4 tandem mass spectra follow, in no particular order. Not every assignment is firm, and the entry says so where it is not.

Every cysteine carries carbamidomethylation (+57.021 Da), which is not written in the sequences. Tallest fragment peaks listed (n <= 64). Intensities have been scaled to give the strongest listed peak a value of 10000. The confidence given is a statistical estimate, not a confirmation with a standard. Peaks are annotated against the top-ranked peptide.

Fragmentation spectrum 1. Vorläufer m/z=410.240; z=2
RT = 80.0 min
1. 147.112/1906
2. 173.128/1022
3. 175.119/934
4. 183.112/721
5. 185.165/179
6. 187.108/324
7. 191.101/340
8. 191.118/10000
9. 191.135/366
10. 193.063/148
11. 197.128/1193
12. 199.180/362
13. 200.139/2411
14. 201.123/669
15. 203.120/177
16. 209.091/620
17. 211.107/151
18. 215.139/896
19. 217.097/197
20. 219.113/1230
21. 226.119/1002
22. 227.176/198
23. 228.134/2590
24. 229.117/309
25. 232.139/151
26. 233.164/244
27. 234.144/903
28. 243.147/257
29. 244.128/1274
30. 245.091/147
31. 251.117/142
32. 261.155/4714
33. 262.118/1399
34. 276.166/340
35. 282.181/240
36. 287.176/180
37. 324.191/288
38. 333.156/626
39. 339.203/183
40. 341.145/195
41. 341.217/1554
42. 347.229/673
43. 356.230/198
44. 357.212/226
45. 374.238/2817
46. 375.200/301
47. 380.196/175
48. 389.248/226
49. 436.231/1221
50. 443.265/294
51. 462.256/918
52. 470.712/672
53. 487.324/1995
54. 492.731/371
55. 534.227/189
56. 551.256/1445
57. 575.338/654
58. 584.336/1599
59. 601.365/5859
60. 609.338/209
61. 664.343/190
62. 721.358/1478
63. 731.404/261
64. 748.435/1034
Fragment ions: 147.112 y1; 191.118 a2; 199.180 int LL-CO; 200.139 int NL-CO; 219.113 b2; 227.176 int LL; 228.134 int NL; 243.147 y2-H2O; 244.128 y2-NH3; 261.155 y2; 262.118 int FN; 333.156 b3; 341.217 int NLL; 356.230 y3-H2O; 357.212 y3-NH3; 374.238 y3; 375.200 int FNL; 487.324 y4; 584.336 y5-NH3; 601.365 y5; 731.404 y6-NH3; 748.435 y6
Plausible peptides:
  AFNLLNK, 99%
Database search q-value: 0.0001; Protein match: Probable cytosol aminopeptidase (pepA, Q6MH10); Measured neutral mass: 818.465 Da

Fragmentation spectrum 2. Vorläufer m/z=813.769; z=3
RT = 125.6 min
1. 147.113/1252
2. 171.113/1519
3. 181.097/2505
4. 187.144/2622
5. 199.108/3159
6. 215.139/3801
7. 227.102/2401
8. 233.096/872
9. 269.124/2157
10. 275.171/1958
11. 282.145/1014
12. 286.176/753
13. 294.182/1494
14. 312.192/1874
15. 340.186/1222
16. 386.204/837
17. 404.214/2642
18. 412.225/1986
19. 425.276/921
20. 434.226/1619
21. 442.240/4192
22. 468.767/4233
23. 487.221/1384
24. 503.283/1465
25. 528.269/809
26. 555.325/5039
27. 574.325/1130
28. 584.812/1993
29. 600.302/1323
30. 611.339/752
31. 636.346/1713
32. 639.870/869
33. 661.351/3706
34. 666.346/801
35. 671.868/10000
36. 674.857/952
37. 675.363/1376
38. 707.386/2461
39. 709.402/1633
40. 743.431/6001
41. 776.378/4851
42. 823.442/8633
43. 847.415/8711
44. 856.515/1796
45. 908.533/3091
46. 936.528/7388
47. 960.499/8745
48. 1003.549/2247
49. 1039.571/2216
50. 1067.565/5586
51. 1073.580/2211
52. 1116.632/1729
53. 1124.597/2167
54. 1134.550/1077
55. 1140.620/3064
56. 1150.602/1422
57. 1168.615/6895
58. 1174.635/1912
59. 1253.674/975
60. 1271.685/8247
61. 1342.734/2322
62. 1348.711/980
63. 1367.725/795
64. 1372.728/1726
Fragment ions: 147.113 y1; 171.113 int LG; 181.097 int TP-H2O; 199.108 int TP; 233.096 int MT; 269.124 int PGN; 275.171 y3; 294.182 int PTI-H2O; 312.192 int PTI; 386.204 y4-H2O; 404.214 y4; 412.225 b8(2+); 425.276 int PTIL; 442.240 b4; 468.767 b9(2+); 503.283 y5; 555.325 b5; 574.325 y6; 584.812 b11(2+); 611.339 int PTILAD; 636.346 y13(2+); 661.351 y7; 674.857 b13-H2O(2+); 675.363 b13-H2O(2+) iso1; 709.402 b7; 776.378 y8; 823.442 b8; 847.415 y9; 908.533 a9; 936.528 b9; 960.499 y10; 1039.571 a10; 1067.565 b10; 1073.580 y11; 1140.620 a11; 1150.602 b11-H2O; 1168.615 b11; 1174.635 y12; 1253.674 y13-H2O; 1271.685 y13; 1348.711 b13-H2O; 1372.728 y14
Plausible peptides:
  RLGDLPGNLMTPTILADSAVEGAK, 99%
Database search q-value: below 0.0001; Protein match: Probable cytosol aminopeptidase (pepA, Q6MH10); Measured neutral mass: 2438.285 Da
Likely interfering peptide: TLAPEIM(ox)IPLVATDK (2+, m/z 814.45): 215.139 b2; 286.176 b3; 434.226 y4; 743.431 y7; 856.515 y8; 1003.549 y9; 1116.632 y10; 1342.734 y12

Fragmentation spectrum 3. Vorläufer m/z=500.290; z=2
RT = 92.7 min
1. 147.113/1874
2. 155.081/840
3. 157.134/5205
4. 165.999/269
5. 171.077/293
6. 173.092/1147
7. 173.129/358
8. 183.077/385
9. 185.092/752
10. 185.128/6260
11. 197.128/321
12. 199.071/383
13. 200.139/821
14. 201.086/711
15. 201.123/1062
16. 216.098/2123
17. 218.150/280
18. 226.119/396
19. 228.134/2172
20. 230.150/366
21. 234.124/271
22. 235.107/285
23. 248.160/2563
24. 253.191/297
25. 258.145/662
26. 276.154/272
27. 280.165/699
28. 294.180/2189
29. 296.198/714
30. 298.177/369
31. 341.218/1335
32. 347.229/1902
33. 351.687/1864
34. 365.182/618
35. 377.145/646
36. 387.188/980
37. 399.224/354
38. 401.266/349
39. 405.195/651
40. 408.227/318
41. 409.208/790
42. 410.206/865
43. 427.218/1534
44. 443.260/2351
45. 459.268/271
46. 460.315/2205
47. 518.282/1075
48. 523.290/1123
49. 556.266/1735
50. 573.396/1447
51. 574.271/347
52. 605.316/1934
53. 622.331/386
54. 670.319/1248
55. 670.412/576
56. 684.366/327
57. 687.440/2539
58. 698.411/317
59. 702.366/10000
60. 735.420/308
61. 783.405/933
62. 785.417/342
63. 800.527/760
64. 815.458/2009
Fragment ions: 147.113 y1; 157.134 a2; 173.129 int SL-CO; 185.092 int PS; 185.128 b2; 201.123 int SL; 258.145 y2-H2O; 276.154 y2; 280.165 int LPS-H2O; 298.177 int LPS; 351.687 y6(2+); 387.188 y3-H2O; 399.224 y7-H2O(2+); 405.195 y3; 408.227 y7(2+); 427.218 int PSLE; 518.282 y4; 605.316 y5; 702.366 y6; 815.458 y7
Plausible peptides:
  ALLPSLEEK, 99%
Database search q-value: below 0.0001; Protein match: Probable cytosol aminopeptidase (pepA, Q6MH10); Measured neutral mass: 998.565 Da
Likely interfering peptide: EALNILVTK (2+, m/z 500.81): 201.086 b2; 248.160 y2; 347.229 y3; 460.315 y4; 573.396 y5; 687.440 y6; 800.527 y7

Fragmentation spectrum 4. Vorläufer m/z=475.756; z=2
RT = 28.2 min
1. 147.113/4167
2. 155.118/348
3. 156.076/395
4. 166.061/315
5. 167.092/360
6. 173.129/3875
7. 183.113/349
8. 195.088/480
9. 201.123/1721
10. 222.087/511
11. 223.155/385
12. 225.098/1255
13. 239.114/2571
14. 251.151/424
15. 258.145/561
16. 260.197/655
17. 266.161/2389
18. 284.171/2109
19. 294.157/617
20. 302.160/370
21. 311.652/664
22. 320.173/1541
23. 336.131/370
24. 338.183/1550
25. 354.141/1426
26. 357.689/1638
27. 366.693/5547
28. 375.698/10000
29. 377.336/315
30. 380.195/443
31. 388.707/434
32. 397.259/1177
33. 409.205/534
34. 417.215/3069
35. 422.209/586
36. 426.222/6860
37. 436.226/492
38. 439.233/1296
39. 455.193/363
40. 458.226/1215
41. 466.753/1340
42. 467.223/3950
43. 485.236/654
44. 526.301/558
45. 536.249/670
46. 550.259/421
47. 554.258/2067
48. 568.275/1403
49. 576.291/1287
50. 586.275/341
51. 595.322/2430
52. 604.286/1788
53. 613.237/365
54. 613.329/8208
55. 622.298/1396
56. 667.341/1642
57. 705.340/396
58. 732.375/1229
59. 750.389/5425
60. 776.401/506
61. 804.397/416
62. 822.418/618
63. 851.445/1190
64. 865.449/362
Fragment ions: 147.113 y1; 173.129 a2; 183.113 b2-H2O; 201.123 b2; 223.155 int IH-CO; 225.098 int HS; 239.114 int TH; 251.151 int IH; 266.161 y2-H2O; 284.171 y2; 320.173 b3-H2O; 336.131 int HSE-H2O; 338.183 b3; 354.141 int HSE; 366.693 y6-H2O(2+); 375.698 y6(2+); 380.195 int EIH; 397.259 y3; 417.215 y7-H2O(2+); 426.222 y7(2+); 466.753 prec-H2O(2+); 467.223 int HSEI; 526.301 y4; 536.249 b5-H2O; 554.258 b5; 595.322 y5-H2O; 613.329 y5; 667.341 b6; 732.375 y6-H2O; 750.389 y6; 776.401 a7; 804.397 b7; 851.445 y7
Plausible peptides:
  VTHSEIHK, 50%
  VTHSELHK, 50%
I/L variants: identical fragment masses.
Measured neutral mass: 949.497 Da

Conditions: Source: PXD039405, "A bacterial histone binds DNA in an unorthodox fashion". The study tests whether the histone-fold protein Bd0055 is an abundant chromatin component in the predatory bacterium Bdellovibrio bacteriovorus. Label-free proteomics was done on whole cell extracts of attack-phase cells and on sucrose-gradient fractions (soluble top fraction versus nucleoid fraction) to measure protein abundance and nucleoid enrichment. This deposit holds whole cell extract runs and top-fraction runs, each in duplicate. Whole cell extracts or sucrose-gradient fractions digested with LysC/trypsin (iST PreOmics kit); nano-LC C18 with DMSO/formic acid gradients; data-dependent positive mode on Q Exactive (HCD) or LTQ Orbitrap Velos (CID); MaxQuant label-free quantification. Proteolysis was carried out with trypsin. The technique used to fragment the peptides was HCD.